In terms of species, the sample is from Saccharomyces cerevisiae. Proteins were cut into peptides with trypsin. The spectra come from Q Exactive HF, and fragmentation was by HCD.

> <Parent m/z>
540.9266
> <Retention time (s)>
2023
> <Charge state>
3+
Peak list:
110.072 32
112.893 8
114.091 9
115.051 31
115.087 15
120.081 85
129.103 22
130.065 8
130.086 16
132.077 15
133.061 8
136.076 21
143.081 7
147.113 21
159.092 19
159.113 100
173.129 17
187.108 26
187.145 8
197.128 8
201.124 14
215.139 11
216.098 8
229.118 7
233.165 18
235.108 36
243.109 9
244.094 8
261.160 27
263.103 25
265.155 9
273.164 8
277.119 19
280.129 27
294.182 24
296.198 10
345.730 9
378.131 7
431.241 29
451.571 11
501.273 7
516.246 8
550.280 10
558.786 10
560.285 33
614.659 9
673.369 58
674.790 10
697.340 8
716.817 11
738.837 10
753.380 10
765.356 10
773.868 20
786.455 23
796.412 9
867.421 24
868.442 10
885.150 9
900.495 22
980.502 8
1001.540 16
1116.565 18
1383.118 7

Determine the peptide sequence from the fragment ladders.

The precursor ion (m/z 540.9266, charge 3+) has a neutral mass of 1619.758 Da.

y ladder as read from the C-terminus, with water plus a proton (19.018) as the base:
y1 147.113: +128.095 = K
y2 294.182: +147.069 = F
y3 431.241: +137.059 = H
y4 560.285: +129.044 = E
y5 673.369: +113.084 = L/I
y6 786.455: +113.086 = L/I
y7 900.495: +114.040 = N
y8 1001.540: +101.045 = T
y9 1116.565: +115.025 = D
Going from the last y ion to the whole peptide (MH+): 504.20 = residues not identified by this step

The b series goes from the N-terminus, and its starting value is a proton (1.007):
b 115.051: +114.044 = maybe N, or G + G
b 243.109: +128.058 = Q

Given the precursor mass, the b ion at 243.109 and the y ion at 1116.565 break bonds that are 262.10 apart: perhaps D + F, or M + M (order unknown)

The steps fix (114.044 Da)Q(262.10 Da)DTNLLEHFK, where a mass stands for residues that they leave open. L stands for leucine or isoleucine, which have the same mass.

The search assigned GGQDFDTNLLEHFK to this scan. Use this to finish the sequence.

GG accounts for the 114.044 gap (calc. 114.043).
DF accounts for the 262.10 gap (calc. 262.095).
The whole peptide comes to 1619.758 Da, against 1619.758 measured.

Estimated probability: 99%
Peaks accounted for: 120.081: imm F; 673.369: y5+; 235.108: DF-CO internal; 560.285: y4+; 110.072: imm H; 115.051: b2+; 431.241: y3+; 263.103: DF internal; 294.182: y2+; 786.455: y6+; 900.495: y7+; 129.103: y1-H2O+; 147.113: y1+; 773.868: y13-NH3++; 1116.565: y9+; 1001.540: y8+; 130.086: y1-NH3+; 550.280: y9-NH3++; 558.786: y9++; 243.109: b3+; 216.098: TN internal; 244.094: QD internal; 378.131: DFD internal; 501.273: y8++